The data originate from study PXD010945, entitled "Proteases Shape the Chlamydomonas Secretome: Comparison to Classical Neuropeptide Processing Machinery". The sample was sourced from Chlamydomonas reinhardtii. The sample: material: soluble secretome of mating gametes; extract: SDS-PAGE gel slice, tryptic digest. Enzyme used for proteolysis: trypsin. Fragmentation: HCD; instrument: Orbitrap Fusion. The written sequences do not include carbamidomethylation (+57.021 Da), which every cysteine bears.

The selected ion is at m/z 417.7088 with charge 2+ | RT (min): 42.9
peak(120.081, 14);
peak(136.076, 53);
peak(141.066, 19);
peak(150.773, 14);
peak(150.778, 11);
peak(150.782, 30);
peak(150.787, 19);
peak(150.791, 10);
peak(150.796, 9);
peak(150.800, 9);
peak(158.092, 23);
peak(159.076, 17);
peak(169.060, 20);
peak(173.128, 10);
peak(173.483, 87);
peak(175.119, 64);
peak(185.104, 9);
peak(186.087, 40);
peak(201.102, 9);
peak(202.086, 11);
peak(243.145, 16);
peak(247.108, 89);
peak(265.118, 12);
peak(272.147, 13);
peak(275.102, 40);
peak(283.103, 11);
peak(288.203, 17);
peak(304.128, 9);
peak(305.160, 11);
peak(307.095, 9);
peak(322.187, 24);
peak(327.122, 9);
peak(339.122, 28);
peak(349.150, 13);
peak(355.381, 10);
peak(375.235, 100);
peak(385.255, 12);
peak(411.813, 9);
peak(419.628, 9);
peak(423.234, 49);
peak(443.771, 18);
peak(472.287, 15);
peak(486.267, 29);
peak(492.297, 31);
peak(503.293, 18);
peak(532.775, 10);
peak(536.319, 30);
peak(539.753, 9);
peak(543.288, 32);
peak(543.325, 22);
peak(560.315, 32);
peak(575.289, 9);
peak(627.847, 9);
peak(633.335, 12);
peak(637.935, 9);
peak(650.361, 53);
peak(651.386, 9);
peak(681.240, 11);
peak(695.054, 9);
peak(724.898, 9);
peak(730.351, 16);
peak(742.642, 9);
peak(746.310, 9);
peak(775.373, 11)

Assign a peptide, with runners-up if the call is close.
- [Gln->pyro-Glu]-QYGQSLR | 0.99

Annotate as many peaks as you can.
mz,ion
375.24,y3
247.11,a2
175.12,y1
136.08,immonium Y
275.10,b2
543.29,y5-17
560.32,y5
486.27,y4-17
158.09,y1-17
503.29,y4
288.20,y2
243.15,y4-18(2+)
272.15,y5-17(2+)
349.15,YGQ internal
304.13,a3